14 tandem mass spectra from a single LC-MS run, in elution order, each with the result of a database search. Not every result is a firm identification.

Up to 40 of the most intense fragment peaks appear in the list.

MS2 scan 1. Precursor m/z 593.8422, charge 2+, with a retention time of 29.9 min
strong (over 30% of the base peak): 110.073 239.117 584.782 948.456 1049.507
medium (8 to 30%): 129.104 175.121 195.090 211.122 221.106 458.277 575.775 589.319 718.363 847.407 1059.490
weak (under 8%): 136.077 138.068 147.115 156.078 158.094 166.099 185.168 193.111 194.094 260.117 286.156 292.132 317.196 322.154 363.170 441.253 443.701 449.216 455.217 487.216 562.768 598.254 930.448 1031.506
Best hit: KAEITTAPEVK
Reliability: 20%
Next best: TIPRLSDIDR as its M+1 isotope, probability 5%; other, probability 75%
Assigned peaks for the first candidate: 129.104 y1-H2O, 147.115 y1

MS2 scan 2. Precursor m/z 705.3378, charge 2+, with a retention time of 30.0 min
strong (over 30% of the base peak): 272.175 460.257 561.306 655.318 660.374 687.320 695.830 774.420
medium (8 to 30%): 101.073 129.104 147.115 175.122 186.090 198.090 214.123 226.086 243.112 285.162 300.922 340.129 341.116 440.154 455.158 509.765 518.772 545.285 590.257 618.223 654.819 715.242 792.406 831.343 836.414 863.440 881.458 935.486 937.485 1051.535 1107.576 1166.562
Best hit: QNDNYNVTPSTR as its M+1 isotope
Reliability: 99%
PTMs: none; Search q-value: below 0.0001; Taxon: Leuconostoc gelidum
Assigned peaks: 101.073 a1, 175.122 y1, 214.123 int NV, 226.086 b2-NH3, 243.112 b2, 340.129 b3-H2O, 341.116 b3-NH3, 455.158 b4-NH3, 460.257 y4, 561.306 y5, 618.223 b5-NH3, 660.374 y6, 695.830 precursor-H2O++, 774.420 y7, 831.343 b7-NH3, 937.485 y8, 1051.535 y9, 1166.562 y10

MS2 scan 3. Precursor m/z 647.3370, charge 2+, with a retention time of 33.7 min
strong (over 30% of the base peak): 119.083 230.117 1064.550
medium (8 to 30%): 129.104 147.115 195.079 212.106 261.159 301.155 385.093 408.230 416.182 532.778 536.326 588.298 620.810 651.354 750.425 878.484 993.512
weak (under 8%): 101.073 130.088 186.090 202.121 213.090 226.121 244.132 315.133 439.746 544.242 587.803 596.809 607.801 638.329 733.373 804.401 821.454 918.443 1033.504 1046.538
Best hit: TQADGAVDKFNK
Reliability: 99%
PTMs: none; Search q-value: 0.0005
Assigned peaks: 101.073 imm. Q, 129.104 y1-H2O, 130.088 y1-NH3, 147.115 y1, 202.121 a2, 212.106 b2-H2O, 213.090 b2-NH3, 230.117 b2, 244.132 y2-NH3, 261.159 y2, 301.155 b3, 315.133 int QAD, 408.230 y3, 416.182 b4, 439.746 y8++, 532.778 y10++, 536.326 y4, 544.242 b6, 587.803 y11-H2O++, 588.298 y11-NH3++, 596.809 y11++, 638.329 precursor-H2O++, 651.354 y5, 750.425 y6, 821.454 y7, 878.484 y8, 993.512 y9, 1033.504 b10, 1046.538 y10-H2O, 1064.550 y10

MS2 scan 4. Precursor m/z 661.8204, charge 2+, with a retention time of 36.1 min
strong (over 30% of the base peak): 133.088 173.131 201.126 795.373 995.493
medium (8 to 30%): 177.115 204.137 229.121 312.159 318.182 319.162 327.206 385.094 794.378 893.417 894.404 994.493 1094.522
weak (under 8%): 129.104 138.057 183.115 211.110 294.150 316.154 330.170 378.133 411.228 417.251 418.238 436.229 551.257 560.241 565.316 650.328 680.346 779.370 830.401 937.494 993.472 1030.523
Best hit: EVTVDEVN(deam)AAM(ox)K
Reliability: 99%
PTMs: deamidation on N8 and oxidation on M11; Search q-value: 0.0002
Assigned peaks: 129.104 y1-H2O, 201.126 a2, 211.110 b2-H2O, 229.121 b2, 294.150 y2, 312.159 b3-H2O, 316.154 int TVD, 330.170 b3, 411.228 b4-H2O, 436.229 y4, 551.257 y5, 650.328 y6, 779.370 y7, 830.401 y8-CH4SO, 894.404 y8, 993.472 y9, 1030.523 y10-CH4SO, 1094.522 y10

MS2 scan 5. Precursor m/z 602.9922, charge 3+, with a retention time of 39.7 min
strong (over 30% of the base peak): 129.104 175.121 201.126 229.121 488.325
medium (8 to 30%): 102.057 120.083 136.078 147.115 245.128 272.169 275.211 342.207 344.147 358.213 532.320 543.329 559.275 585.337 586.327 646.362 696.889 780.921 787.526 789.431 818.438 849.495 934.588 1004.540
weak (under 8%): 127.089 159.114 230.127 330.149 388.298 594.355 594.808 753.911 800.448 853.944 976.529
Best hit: VEANTGNGEFGQTILKK as its M+1 isotope
Reliability: 99%
PTMs: none; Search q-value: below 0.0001; Taxon: Leuconostoc gelidum
Assigned peaks: 102.057 imm. E, 120.083 imm. F, 129.104 y1-H2O, 147.115 y1, 201.126 a2, 229.121 b2, 275.211 y2, 388.298 y3, 532.320 y9++, 646.362 y12++, 696.889 y13++, 753.911 y14++, 780.921 y15-NH3++, 789.431 y15++, 853.944 y16++, 934.588 y8

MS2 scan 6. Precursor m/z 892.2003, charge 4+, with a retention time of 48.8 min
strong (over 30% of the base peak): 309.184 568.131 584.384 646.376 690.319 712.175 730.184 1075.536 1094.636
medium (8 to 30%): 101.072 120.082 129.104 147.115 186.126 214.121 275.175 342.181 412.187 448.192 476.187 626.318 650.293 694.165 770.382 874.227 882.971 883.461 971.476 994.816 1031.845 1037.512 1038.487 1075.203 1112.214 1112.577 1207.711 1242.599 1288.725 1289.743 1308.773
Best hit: VNQLQAGQNKPVTYFTASDHSDLDQNFNLATK as its M+1 isotope
Reliability: 45%
Next best: VNQLQAGQN(deam)KPVTYFTASDHSDLDQNFNLATK, probability 5%; other, probability 50%
Assigned peaks for the first candidate: 101.072 imm. Q, 120.082 imm. F, 129.104 y1-H2O, 147.115 y1, 186.126 a2, 214.121 b2, 342.181 b3, 994.816 y27+++, 1037.512 y28+++, 1075.203 y29+++, 1075.536 y29+++ M+1, 1242.599 y22++

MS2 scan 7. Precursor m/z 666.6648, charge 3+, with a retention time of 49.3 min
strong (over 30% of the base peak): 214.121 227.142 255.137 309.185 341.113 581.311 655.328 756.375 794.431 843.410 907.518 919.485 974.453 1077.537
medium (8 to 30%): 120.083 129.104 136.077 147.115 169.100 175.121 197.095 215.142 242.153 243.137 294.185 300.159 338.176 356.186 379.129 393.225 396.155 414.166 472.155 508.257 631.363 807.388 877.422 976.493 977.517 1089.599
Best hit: VNTSEETDDVLYTHVFK as its M+1 isotope
Reliability: 90%
PTMs: none; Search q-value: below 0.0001; Taxon: Leuconostoc gelidum
Assigned peaks: 120.083 imm. F, 129.104 y1-H2O, 136.077 imm. Y, 147.115 y1, 197.095 b2-NH3, 214.121 b2, 294.185 y2, 631.363 y5, 794.431 y6, 907.518 y7

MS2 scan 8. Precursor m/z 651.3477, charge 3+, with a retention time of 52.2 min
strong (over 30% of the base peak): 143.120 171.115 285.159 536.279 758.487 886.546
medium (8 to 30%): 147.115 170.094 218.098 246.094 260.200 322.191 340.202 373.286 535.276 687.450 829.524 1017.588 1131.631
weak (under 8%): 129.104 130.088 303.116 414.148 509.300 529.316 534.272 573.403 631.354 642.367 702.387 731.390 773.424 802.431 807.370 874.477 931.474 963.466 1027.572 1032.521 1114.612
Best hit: SREAFDTVGLTAAEEVVR as its M+2 isotope
Reliability: 90%
PTMs: none; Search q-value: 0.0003
Assigned peaks: 631.354 y5, 702.387 y6, 773.424 y7, 807.370 b7, 874.477 y8, 963.466 b9

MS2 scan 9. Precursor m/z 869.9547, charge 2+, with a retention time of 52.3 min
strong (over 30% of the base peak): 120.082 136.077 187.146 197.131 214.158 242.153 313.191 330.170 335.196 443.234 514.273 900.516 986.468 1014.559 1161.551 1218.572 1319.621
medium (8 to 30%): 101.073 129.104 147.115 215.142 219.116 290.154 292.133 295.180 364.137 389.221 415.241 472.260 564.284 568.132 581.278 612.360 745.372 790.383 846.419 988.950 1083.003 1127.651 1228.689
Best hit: MSYQTINPLTDEVVK as its M+1 isotope
Reliability: 90%
PTMs: none; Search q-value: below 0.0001
Assigned peaks: 101.073 imm. Q, 129.104 y1-H2O, 136.077 imm. Y, 147.115 y1, 364.137 b3-H2O, 900.516 y8, 1014.559 y9, 1127.651 y10, 1228.689 y11

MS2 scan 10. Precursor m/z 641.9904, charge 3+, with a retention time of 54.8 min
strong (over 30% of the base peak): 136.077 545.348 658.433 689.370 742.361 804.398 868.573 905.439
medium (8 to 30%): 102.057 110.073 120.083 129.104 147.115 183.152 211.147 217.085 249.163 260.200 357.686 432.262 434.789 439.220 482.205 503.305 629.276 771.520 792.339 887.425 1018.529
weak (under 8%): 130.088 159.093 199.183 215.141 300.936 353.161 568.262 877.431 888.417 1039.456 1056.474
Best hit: TNHEFIYITDGEGWLK as its M+1 isotope
Reliability: 99%
PTMs: none; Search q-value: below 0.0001; Taxon: Leuconostoc gelidum
Assigned peaks: 102.057 imm. E, 110.073 imm. H, 120.083 imm. F, 129.104 y1-H2O, 130.088 y1-NH3, 136.077 imm. Y, 147.115 y1, 159.093 imm. W, 215.141 int IT, 217.085 int TD, 260.200 y2, 353.161 b3, 482.205 b4, 503.305 y4, 629.276 b5, 689.370 y6, 742.361 b6, 804.398 y7, 888.417 y8-NH3, 905.439 y8, 1018.529 y9

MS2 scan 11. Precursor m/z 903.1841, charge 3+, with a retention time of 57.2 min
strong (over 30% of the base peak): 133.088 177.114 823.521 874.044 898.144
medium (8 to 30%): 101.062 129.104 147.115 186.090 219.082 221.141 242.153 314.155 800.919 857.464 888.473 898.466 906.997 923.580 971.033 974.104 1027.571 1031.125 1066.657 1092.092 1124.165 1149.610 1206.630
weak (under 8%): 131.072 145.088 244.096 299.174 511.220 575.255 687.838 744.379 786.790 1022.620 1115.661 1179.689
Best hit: MSIQDANTVTPQQLINIRPVVAAVK as its M+1 isotope
Reliability: 90%
PTMs: none; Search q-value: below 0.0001
Assigned peaks: 129.104 y1-H2O, 147.115 y1, 219.082 b2, 242.153 int VAA, 314.155 b3-H2O, 575.255 b5, 823.521 y15++, 874.044 y16++, 923.580 y17++, 974.104 y18++, 1022.620 y19-NH3++, 1031.125 y19++, 1124.165 y21++

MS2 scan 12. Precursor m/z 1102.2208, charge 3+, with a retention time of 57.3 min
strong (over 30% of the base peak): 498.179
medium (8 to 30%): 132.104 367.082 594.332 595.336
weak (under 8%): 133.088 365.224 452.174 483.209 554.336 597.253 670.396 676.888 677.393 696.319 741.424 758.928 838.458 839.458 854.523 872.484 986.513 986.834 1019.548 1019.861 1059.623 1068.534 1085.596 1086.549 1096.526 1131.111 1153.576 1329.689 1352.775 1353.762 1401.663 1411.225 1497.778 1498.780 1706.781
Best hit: MDVHNVDMVMSAVSAAQYPTDGKPEIALVGR as its M+3 isotope
Reliability: 60%
Next best: other, probability 40%
Assigned peaks: 483.209 b4, 597.253 b5, 676.888 y13++, 677.393 y13++ M+1, 696.319 b6, 854.523 y8, 1131.111 y22++, 1352.775 y13

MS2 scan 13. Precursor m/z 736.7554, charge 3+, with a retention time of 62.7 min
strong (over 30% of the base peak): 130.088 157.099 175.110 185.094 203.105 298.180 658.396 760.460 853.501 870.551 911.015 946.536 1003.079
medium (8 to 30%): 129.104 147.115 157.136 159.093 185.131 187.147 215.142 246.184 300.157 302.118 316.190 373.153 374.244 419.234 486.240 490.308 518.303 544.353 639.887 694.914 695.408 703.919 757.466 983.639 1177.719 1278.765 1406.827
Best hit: TTLADWLQTGHILVNGIQVK as its M+1 isotope
Reliability: 99%
PTMs: none; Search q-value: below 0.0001
Assigned peaks: 129.104 y1-H2O, 130.088 y1-NH3, 147.115 y1, 157.136 int LA-CO, 159.093 imm. W, 175.110 a2, 185.094 b2-H2O, 185.131 int LA, 187.147 int TL-CO, 203.105 b2, 215.142 int TL, 246.184 y2, 298.180 b3-H2O, 300.157 int LAD, 302.118 int DW, 316.190 b3, 373.153 int ADW, 374.244 y3, 486.240 int LADW, 544.353 y5, 639.887 y12++, 658.396 y6, 694.914 y13-H2O++, 695.408 y13-NH3++, 703.919 y13++, 757.466 y7, 760.460 y14++, 853.501 y15++, 870.551 y8, 911.015 y16++, 946.536 y17++, 983.639 y9, 1003.079 y18++, 1177.719 y11, 1278.765 y12, 1406.827 y13

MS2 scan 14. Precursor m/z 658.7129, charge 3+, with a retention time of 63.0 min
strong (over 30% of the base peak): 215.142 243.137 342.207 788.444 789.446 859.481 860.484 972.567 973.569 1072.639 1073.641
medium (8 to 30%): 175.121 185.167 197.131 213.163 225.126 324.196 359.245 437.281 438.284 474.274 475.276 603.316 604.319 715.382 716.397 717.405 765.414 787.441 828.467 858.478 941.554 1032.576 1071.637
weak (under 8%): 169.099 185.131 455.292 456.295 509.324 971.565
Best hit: RVSDSGLILPAVSFGLWR as its M+1 isotope
Reliability: 85%
Next best: other, probability 15%
PTMs: none; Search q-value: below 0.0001
Assigned peaks: 175.121 y1, 715.382 b7, 765.414 y6, 828.467 b8, 859.481 y16++, 941.554 b9, 1032.576 y9

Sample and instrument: Conditions of this sample: material: bacterial cells; medium: meat simulation medium; time: exponential growth phase. The digestion used trypsin. Acquired on Q Exactive HF-X with HCD.